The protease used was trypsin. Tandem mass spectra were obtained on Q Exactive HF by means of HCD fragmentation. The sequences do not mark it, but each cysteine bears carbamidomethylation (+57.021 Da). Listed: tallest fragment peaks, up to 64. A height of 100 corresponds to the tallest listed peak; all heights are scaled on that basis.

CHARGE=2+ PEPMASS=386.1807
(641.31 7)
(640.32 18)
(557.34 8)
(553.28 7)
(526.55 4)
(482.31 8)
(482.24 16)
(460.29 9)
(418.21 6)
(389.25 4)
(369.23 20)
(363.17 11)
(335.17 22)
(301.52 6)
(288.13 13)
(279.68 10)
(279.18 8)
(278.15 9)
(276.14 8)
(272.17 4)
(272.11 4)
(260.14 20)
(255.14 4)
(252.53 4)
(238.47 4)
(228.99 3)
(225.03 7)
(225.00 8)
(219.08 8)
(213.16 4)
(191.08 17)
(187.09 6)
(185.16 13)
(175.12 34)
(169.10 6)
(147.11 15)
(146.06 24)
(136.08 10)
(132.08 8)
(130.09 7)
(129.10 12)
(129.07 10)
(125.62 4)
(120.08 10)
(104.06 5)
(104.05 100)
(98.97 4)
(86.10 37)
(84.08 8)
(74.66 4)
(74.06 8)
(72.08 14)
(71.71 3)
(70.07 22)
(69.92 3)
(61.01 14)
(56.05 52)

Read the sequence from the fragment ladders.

Given a precursor m/z of 386.1807 and a charge of 2+, the neutral mass equals 770.347 Da.

y series, read from the C-terminus, beginning at water plus a proton (19.018):
y1 147.11: +128.09 = K
y2 278.15: +131.04 = M
y3 335.17: +57.02 = G
y4 482.24: +147.07 = F
y5 553.28: +71.04 = A
y6 640.32: +87.04 = S
MH+ - last y ion: 131.03 = M

The matched peptide is MSAFGMK, calculated mass 770.346 Da.

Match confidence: 0.99
Peak annotations: K-NH3 immonium = 84.08, M immonium = 104.05, F immonium = 120.08, y1-H2O = 129.10, y1-NH3 = 130.09, y1 = 147.11, a2 = 191.08, b2 = 219.08, b3-H2O = 272.11, y2 = 278.15, y3 = 335.17, int SAFG = 363.17, y4 = 482.24, y5 = 553.28, y6 = 640.32